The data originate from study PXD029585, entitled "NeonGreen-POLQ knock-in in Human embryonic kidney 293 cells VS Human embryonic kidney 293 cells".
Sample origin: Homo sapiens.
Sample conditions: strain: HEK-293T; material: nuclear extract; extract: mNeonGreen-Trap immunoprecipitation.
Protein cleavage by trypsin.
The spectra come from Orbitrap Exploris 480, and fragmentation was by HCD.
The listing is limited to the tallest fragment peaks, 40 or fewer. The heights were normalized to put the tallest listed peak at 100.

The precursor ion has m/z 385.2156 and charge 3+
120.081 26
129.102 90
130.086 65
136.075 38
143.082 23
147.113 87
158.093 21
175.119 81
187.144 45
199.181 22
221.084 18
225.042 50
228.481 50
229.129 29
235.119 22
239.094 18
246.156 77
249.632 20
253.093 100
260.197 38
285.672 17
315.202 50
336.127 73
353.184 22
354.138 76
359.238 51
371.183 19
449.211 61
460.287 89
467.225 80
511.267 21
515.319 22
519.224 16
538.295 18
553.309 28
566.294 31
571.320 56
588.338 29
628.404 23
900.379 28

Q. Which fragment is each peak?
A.
175.119,y1 +R
246.156,y2 +A
359.238,y3 +I
460.287,y4 +T
253.093,b2 +DH
354.138,b3 +T
467.225,b4 +L
566.294,b5 +V
158.093,y1-NH3
229.129,y2-NH3
571.320,y5-NH3
285.672,y5-H2O^2
336.127,b3-H2O
449.211,b4-H2O
538.295,a5

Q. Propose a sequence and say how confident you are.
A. DHTLVQTIAR [high, 99%]

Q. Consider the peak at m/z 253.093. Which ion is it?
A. The signal at m/z 253.093 is annotated b2: the first 2 residues (DH), charge 1+.